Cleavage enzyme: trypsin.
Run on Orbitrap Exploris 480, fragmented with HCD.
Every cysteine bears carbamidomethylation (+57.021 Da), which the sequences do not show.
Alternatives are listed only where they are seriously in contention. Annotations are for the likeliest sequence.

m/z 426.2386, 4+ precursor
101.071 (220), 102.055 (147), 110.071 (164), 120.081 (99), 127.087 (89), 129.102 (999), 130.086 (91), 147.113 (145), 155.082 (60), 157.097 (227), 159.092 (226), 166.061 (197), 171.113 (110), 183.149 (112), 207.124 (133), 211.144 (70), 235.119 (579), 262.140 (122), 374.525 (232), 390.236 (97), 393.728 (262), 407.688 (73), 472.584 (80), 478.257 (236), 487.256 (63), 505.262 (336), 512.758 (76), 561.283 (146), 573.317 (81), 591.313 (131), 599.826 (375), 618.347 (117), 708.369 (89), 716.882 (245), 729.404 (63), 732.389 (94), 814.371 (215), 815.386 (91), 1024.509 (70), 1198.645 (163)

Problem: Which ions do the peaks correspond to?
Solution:
mz,ion
101.071,imm. Q
110.071,imm. H
129.102,y1-H2O
130.086,y1-NH3
147.113,y1
171.113,b2
262.140,y2
390.236,y3
478.257,y12+++
487.256,y4-H2O
505.262,y4
573.317,int. PHPLQ
591.313,y10-NH3++
599.826,y10++
618.347,y5
708.369,y12-NH3++
716.882,y12++
732.389,y6
1198.645,y10

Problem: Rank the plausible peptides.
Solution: LGVPHPLQQNLDKDK
Estimated probability: 99%

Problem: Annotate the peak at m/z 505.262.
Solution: m/z 505.262: y4, the last 4 residues (DKDK), charge 1+.